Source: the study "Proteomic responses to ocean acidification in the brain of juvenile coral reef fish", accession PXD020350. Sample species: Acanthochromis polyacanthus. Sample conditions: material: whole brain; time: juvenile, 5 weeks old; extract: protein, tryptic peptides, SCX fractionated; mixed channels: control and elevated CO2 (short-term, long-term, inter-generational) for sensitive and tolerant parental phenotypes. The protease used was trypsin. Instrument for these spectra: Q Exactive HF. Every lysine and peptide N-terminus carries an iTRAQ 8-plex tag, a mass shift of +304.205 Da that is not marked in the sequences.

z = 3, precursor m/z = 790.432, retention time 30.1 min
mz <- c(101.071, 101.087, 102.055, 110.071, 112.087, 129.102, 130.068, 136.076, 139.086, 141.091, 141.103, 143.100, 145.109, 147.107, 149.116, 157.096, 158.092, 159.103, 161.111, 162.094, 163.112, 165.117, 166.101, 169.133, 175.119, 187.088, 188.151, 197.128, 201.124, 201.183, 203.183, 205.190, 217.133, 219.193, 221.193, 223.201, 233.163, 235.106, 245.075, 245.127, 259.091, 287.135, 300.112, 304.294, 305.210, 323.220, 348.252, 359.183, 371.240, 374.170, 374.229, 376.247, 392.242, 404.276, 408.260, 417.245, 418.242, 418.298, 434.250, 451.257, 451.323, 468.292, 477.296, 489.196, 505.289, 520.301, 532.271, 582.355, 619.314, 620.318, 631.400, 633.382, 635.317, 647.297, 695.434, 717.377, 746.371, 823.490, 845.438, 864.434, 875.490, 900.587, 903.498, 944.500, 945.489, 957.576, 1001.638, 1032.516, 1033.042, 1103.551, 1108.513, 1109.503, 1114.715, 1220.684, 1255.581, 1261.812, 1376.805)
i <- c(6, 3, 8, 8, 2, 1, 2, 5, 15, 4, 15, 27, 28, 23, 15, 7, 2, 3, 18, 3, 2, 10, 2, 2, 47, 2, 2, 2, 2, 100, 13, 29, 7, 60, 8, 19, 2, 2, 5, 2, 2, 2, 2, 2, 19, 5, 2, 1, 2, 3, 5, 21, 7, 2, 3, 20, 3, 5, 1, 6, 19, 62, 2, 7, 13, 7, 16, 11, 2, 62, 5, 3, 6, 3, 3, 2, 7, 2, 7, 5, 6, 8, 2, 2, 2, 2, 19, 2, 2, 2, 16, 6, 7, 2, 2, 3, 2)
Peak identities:
y1	175.119
y3	371.240
y4	468.292
y5	900.587
y6	1001.638
y7	1114.715
y8	1261.812
y8^2	631.400
y9	1376.805
y12^2	875.490
b1	376.247
b2	505.289
b3	620.318
b4	717.377
b5	864.434
b7	1108.513
b8	1255.581
y1-NH3	158.092
a1	348.252
a2	477.296
int(PFE)	374.170
int(EDPF)	489.196
imm E	102.055
imm R-NH3	112.087
tag ion	305.210
Putative peptide: AEDPFEDFITKPPVR
P(correct): 0.90
Modified residues: only the fixed ones
Molecular formula: C95[13C]14H169N25[15N]2O31
Theoretical neutral mass: 2368.2888 Da
Explained intensity: 34%
Backbone bonds with an ion: 13 of 14
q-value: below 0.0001